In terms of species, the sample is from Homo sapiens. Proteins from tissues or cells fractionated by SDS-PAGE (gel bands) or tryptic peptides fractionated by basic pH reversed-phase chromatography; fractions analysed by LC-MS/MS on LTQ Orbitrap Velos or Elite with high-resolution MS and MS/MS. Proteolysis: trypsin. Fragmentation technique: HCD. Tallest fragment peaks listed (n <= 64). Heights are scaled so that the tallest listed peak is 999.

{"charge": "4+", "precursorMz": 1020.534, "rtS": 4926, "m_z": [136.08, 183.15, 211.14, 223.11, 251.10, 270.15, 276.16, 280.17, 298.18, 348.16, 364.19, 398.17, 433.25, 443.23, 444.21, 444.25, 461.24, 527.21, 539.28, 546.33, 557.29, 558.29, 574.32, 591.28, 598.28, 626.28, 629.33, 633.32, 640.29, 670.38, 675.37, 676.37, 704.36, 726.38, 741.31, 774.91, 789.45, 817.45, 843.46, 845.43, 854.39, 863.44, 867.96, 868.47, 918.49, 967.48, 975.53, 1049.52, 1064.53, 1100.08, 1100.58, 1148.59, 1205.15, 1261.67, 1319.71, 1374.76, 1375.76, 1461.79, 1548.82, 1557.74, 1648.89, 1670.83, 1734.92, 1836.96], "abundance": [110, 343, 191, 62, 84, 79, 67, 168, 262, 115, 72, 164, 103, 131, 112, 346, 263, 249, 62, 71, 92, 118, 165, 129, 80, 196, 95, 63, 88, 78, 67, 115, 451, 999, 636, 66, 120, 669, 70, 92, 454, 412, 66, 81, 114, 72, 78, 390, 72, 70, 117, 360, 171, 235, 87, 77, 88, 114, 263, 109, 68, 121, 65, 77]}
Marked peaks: immonium Y (136.08), internal LP-CO (183.15), internal LP (211.14), internal SY-CO (223.11), internal SY (251.10), y2 (276.16), internal PIS-H2O (280.17), internal PIS (298.18), internal AEF (348.16), internal ISY (364.19), internal PN(deam)GQ (398.17), b4 (444.21), y4 (444.25), internal AEFI (461.24), internal PN(deam)GQE (527.21), y5 (558.29), internal PISYL (574.32), b5 (591.28), internal PN(deam)GQEV (626.28), y6 (629.33), internal PISYLT (675.37), a6 (676.37), b6 (704.36), y7 (726.38), y14++ (774.91), a7 (789.45), b7 (817.45), y8-H2O (845.43), y8 (863.44), y16++ (867.96), y16++ isotope (868.47), y17++ (918.49), y9 (1049.52), y20++ (1100.08), y20++ isotope (1100.58), y10 (1148.59), y22++ (1205.15), y11 (1261.67), y12 (1374.76), y12 isotope (1375.76), y13 (1461.79), y14 (1548.82), b14 (1557.74), b15 (1670.83), y16 (1734.92)
Top hit: DKAEFILPN(deam)GQEVDLPISYLTSVSSLIVWHPANPAEK (prob. 85%); DKAEFILPNGQ(deam)EVDLPISYLTSVSSLIVWHPANPAEK (prob. 10%)
The fragments leave the site open.
PTMs: deamidation on N9; Monoisotopic mass: 4078.0939 Da; Bonds covered: 21 of 36; Protein: Microtubule-associated protein 1B (MAP1B, P46821); Position in protein: 447-483; Protein's organism: Homo sapiens; Observed mass: 4078.107 Da; Residues whose order the peaks leave open: D1-E4, P8-D14, P16-I17, S18-L20, S22-V23, P34-A35, E36-K37